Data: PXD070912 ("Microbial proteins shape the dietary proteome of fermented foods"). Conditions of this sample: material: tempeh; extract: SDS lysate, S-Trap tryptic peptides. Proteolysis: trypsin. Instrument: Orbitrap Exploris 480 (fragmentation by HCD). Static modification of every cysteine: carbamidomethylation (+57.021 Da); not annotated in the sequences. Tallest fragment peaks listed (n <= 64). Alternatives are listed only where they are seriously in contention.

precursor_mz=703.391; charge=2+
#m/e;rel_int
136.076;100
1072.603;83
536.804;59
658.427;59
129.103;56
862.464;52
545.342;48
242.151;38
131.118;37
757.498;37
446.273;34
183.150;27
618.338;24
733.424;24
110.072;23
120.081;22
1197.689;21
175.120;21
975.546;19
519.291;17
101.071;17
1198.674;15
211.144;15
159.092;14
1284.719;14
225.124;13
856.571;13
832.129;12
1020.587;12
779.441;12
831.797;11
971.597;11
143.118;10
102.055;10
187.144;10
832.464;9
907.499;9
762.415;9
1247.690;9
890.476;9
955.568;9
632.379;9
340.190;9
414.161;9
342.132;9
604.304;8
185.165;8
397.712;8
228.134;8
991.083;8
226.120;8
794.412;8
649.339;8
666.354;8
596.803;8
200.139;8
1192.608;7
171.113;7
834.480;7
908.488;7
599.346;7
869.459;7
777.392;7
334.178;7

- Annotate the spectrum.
  102.055 [immonium E]; 136.076 [immonium Y]; 143.118 [a2]; 171.113 [b2]; 175.120 [y1]; 334.178 [b3]; 340.190 [int(PIE)]; 519.291 [y5]; 536.804 [y10++]; 618.338 [y11++]; 632.379 [y6]; 733.424 [y7]; 862.464 [y8]; 975.546 [y9]; 1072.603 [y10]

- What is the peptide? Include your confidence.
  1) GLYPIETISTVGR, 99%

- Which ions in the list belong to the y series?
  y1, y5, y6, y7, y8, y9, y10 and y11.

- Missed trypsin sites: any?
  The peptide contains none.